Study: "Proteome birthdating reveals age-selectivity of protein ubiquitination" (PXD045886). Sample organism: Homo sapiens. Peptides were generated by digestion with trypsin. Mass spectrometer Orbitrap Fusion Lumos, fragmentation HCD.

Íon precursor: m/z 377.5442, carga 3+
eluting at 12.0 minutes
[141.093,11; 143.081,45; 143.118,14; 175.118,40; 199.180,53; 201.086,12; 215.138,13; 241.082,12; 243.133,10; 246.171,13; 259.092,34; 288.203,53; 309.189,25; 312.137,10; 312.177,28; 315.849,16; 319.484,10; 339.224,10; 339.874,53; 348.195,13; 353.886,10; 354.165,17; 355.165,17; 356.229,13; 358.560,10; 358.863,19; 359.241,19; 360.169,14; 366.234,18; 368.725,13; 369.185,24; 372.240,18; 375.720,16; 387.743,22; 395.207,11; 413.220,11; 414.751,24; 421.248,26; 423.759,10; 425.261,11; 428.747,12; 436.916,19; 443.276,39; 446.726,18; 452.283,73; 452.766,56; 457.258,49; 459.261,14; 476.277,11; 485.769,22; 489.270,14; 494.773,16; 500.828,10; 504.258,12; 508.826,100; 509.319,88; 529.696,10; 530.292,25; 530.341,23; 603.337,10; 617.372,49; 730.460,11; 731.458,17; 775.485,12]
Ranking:
* AAEELSK[+114.0429]LR (0.99)
Modified residues: a diglycine remnant of ubiquitin on K7
Formula: C47H83N15O17
Share of listed intensity explained: 22%
Taxon: Homo sapiens
Neutral mass: 1129.611 Da
Stretches of unproven order: none
Assigned peaks: 175.118 is y1+; 288.203 is y2+; 530.341 is y3+; 617.372 is y4+; 309.189 is y4++; 730.460 is y5+; 494.773 is y7++; 530.292 is y8++; 143.081 is b2+; 421.248 is y6-H2O++; 485.769 is y7-H2O++